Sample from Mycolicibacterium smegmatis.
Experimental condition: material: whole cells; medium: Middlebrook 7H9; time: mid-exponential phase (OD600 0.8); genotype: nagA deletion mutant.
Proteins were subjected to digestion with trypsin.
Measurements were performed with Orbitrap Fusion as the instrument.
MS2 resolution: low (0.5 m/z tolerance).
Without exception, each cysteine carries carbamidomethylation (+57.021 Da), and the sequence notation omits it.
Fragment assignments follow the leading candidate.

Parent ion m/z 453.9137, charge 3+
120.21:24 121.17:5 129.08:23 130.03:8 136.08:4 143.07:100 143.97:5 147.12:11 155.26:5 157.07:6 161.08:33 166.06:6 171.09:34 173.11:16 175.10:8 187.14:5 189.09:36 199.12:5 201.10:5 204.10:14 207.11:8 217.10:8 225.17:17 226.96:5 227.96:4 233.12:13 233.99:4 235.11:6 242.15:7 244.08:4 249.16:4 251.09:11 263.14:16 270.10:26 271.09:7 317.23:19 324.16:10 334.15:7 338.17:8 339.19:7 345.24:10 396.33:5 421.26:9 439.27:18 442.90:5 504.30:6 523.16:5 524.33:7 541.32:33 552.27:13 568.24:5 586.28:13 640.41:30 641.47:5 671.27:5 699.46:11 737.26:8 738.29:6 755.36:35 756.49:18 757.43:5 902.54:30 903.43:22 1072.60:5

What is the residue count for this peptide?
Number of residues: 13.

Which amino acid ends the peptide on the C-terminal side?
It is lysine (K).

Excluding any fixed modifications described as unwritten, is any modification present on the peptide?
No, nothing to report.

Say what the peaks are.
y1 +K: 147.12
y2 +G: 204.10
y3 +L: 317.23
y5 +SH: 541.32
y6 +V: 640.41
y7 +D: 755.36
y8 +F: 902.54
y10 +GL: 1072.60
y11++ +V: 586.28
b2 +ST: 189.09
b4 +VG: 345.24
b4++: 173.11
y1-H2O: 129.08
y2-NH3: 187.14
y5-NH3: 524.33
b2-H2O: 171.09
b3-H2O: 270.10
a2: 161.08
imm. F: 120.21
y6 isotope: 641.47
y7 isotope: 756.49
y8 isotope: 903.43

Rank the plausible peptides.
1. STVGLFDVSHLGK - 0.99

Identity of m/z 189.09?
Peak m/z 189.09 -> b2: the first 2 residues (ST), charge 1+.